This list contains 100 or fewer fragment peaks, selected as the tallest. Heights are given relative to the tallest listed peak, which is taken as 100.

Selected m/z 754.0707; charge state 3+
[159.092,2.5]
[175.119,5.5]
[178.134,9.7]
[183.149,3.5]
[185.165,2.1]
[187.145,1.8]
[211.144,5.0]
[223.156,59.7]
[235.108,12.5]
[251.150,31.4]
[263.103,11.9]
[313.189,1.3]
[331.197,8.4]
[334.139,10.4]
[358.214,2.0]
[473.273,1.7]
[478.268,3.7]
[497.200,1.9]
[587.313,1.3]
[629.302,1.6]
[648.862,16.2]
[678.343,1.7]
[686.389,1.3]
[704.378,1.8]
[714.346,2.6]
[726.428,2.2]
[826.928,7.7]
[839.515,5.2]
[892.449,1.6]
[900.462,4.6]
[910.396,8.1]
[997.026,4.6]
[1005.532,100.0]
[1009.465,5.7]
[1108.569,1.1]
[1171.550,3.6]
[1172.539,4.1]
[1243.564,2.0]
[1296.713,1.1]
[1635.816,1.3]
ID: HIPLFPGSDWRDLPNIQVR
Match probability: 90%
PTMs: none | Formula: C104H158N30O27 | Theoretical neutral mass: 2259.1913 Da | Explained intensity: 71% | Cleavages seen: 7 of 18
Peak assignments:
immonium W	159.092
y(1)	175.119
internal IP-CO	183.149
internal IP	211.144
a(2)	223.156
b(2)	251.150
internal PLF	358.214
y(10)(2+)	648.862
y(6)	726.428
y(14)(2+)	826.928
y(7)	839.515
y(15)(2+)	900.462
y(17)-NH3(2+)	997.026
y(17)(2+)	1005.532
y(10)	1296.713
y(14)-NH3	1635.816
Looks chimeric with: DFAYVCEAEFPSK, 2+, precursor 753.33. Ions: b(2) 263.103, y(3) 331.197, b(3) 334.139, y(4) 478.268, b(4) 497.200, y(6) 678.343, y(8) 910.396, y(9) 1009.465, y(11) 1243.564

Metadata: Sample from Mus musculus. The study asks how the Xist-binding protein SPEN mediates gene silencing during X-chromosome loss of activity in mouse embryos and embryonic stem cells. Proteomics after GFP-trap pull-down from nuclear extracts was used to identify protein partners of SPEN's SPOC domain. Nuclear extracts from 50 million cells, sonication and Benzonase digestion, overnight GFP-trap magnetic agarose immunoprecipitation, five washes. Experimental condition: material: nuclear extract; extract: GFP-trap immunoprecipitate. The enzyme used for digestion was trypsin. For these measurements the instrument was Q Exactive HF-X and fragmentation was done by HCD.